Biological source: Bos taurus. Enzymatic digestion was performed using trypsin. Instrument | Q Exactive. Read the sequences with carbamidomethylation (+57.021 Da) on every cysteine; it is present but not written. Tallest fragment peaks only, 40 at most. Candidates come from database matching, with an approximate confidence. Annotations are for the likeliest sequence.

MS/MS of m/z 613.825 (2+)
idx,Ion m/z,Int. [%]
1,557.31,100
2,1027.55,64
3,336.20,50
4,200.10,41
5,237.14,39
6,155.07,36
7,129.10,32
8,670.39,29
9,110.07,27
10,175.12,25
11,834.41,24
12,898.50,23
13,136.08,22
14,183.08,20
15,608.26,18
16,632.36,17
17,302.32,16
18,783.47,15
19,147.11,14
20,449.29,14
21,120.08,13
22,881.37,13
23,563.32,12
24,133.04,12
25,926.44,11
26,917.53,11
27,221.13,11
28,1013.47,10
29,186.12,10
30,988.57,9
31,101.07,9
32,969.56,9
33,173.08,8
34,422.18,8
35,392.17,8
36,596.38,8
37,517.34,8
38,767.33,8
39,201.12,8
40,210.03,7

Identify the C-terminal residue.
Arginine (R)

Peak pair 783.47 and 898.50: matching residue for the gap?
Gap of 115.03 observed, consistent with residue mass 115.03 for aspartate (D).

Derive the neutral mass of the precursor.
The expression (m/z − 1.00728) × 2 evaluates to 1225.635 Da.

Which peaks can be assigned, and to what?
  175.12 y1
  557.31 y5
  670.39 y6
  783.47 y7
  898.50 y8
  1027.55 y9
  200.10 b2
  183.08 b2-NH3
  101.07 imm(Q)

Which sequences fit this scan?
AQEDLIPAVDR - 0.99

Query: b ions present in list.
b2.

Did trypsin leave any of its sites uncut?
None present.

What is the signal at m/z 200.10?
For m/z 200.10, the assignment is b2: the first 2 residues (AQ), charge 1+.

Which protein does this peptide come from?
Shiftless antiviral inhibitor of ribosomal frameshifting protein homolog (SHFL, Q32L09), residues 98 to 108.